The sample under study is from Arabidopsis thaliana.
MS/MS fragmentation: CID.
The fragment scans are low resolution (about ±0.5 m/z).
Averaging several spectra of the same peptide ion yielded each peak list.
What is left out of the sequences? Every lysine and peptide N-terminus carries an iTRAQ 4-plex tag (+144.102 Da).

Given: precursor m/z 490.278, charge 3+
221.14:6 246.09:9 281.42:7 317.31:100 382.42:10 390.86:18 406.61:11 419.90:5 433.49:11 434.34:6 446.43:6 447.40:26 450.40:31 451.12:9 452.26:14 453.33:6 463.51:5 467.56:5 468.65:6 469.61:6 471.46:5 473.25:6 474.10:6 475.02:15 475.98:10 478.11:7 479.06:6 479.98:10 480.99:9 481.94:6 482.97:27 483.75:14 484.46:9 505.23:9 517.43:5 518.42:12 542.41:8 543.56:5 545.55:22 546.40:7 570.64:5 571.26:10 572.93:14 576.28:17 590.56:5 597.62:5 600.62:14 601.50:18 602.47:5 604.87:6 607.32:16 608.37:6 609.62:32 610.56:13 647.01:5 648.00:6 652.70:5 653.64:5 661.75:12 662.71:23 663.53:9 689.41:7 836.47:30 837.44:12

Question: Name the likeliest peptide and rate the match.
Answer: TKDFLAAMQR
Match confidence: almost certain, 99%
Other contenders: -

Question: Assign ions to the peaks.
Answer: 246.09 = b1, 317.31 = b3++, 390.86 = b4++, 447.40 = b5++, 482.97 = b6++, 484.46 = parent-H2O+++, 505.23 = y4, 518.42 = b2 or b7++, 576.28 = y5, 648.00 = b9++, 689.41 = y6, 836.47 = y7, 837.44 = y7 iso1

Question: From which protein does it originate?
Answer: Large ribosomal subunit protein uL4c (RPL4, O50061), residues 189 to 198.